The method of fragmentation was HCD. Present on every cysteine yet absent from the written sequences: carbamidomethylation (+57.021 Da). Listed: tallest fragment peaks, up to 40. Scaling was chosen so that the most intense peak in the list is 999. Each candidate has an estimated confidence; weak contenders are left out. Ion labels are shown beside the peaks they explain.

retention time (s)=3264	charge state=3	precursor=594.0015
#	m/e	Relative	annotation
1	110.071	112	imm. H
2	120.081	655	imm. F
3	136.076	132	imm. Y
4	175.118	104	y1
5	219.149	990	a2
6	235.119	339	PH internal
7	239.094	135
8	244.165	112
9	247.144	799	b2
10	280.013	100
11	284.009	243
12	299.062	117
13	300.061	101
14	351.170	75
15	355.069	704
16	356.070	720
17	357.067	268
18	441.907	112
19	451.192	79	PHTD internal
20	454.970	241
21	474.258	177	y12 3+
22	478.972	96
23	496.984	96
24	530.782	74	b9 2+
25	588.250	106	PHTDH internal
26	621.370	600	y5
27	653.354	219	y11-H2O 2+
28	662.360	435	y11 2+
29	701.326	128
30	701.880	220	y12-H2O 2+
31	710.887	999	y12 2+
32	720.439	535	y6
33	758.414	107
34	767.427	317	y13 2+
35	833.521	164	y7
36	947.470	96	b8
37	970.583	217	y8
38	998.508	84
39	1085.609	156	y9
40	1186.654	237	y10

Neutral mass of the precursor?
1778.983 Da, which is the difference m/z − 1.00728 multiplied by 3.

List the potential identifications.
FVLPHTDHLVGYIIR - firm, 99%